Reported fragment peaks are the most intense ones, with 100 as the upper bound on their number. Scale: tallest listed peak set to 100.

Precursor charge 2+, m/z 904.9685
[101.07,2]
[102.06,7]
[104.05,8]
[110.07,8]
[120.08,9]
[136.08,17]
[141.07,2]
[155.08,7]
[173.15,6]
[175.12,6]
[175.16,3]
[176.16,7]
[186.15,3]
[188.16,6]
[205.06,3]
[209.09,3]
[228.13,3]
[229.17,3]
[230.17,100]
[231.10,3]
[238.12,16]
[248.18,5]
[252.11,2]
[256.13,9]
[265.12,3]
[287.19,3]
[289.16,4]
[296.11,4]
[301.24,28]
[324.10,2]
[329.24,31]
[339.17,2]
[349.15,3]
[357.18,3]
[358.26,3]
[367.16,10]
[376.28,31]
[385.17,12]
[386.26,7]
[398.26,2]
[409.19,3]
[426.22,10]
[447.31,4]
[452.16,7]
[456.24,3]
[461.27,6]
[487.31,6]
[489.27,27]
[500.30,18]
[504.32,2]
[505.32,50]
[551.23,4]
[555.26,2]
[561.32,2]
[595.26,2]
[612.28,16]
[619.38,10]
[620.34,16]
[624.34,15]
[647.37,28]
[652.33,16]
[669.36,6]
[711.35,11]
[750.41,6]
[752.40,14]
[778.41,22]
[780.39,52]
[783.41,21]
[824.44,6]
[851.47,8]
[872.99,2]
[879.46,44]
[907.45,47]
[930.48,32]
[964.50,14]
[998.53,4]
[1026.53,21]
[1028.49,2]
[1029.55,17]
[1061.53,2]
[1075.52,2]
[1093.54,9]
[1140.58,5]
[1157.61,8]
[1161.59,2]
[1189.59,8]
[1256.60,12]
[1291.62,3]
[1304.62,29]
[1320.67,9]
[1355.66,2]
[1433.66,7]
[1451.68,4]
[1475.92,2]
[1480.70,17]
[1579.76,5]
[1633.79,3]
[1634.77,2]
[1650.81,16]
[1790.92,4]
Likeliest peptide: [TMT6plex]-VC[Carbamidomethyl]YQVFYDEK[TMT6plex] 0.99
Modified residues: a TMT 6/10/11-plex tag on the N-terminus, carbamidomethylation on C2 and a TMT 6/10/11-plex tag on K10; Error: +0.2 ppm; Explained intensity: 61%; Residues whose order the peaks leave open: none
Peak assignments: {"y1": 376.28, "y2": 505.32, "y3": 620.34, "y4": 783.41, "y5": 930.48, "y6": 1029.55, "y7": 1157.61, "y8": 1320.67, "y9": 1480.70, "b1": 329.24, "b2": 489.27, "b3": 652.33, "b4": 780.39, "b5": 879.46, "b6": 1026.53, "b7": 1189.59, "b8": 1304.62, "b9": 1433.66, "y1-H2O": 358.26, "y2-H2O": 487.31, "y7-NH3": 1140.58, "a1": 301.24, "a2": 461.27, "a3": 624.34, "a4": 752.40, "a5": 851.47, "a6": 998.53, "a7": 1161.59, "internal-QV": 228.13, "internal-C[Carbamidomethyl]Y-CO": 296.11, "internal-C[Carbamidomethyl]Y": 324.10, "internal-C[Carbamidomethyl]YQ": 452.16, "internal-C[Carbamidomethyl]YQV": 551.23, "imm(Q)": 101.07, "imm(E)": 102.06, "imm(F)": 120.08, "imm(Y)": 136.08, "tag ion": 230.17}

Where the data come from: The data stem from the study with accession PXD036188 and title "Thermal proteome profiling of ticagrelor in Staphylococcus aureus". Organism(s): Staphylococcus aureus. Experimental condition: tmt mix: ticagrelor doses and temperatures (2D thermal proteome profiling). Enzymatic digestion was performed using trypsin. Source instrument: Q Exactive.